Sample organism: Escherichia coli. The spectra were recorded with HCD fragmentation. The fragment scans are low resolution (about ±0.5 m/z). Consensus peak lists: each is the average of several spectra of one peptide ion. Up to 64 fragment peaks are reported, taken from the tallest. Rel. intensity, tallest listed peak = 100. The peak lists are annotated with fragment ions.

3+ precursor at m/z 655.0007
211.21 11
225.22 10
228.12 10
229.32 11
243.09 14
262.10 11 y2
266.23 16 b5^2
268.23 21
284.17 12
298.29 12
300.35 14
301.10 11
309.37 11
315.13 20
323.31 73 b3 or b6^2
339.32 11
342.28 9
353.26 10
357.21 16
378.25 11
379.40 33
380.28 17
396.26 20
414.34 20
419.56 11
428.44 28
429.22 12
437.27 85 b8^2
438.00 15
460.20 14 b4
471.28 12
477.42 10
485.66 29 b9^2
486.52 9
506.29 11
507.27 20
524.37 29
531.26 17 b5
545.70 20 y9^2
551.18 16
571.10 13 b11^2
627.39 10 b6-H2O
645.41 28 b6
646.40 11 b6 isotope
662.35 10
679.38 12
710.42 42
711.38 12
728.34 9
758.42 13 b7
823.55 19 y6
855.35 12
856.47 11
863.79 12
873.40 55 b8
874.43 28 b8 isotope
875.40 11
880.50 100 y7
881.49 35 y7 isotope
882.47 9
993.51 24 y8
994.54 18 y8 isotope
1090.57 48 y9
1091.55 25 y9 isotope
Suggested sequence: GHQHANLDPLGL[Label:13C(6)]WQQDK
P(correct): 99%
Modified residues: a heavy SILAC label on L12 | Protein match: 2-oxoglutarate dehydrogenase E1 component (sucA, P0AFG3) | Protein positions: 103-119 | Protein's organism: Escherichia coli